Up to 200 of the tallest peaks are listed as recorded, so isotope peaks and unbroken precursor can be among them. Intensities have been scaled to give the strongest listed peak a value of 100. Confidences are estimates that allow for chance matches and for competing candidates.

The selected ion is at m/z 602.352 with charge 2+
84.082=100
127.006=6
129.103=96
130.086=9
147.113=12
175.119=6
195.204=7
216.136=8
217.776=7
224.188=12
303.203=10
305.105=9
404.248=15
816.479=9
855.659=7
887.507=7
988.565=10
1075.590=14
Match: KSTAELAVTGVK (confident)
Theoretical neutral mass: 1202.6871 Da | Bonds covered: 7 of 11 | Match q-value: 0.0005 | Protein's organism: Sordaria macrospora
Peak assignments: y1 147.113, y3 303.203, y4 404.248, y8 816.479, y9 887.507, y10 988.565, y11 1075.590, b2 216.136, y1-H2O 129.103, y1-NH3 130.086, imm(K-NH3) 84.082

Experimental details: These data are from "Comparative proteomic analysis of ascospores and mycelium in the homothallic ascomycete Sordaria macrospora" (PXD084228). Derived from Sordaria macrospora. Conditions of this sample: genotype: wild type; medium: SWG medium. The enzyme used for digestion was trypsin. Mass spectrometer: Q Exactive HF. Fragmentation method: HCD.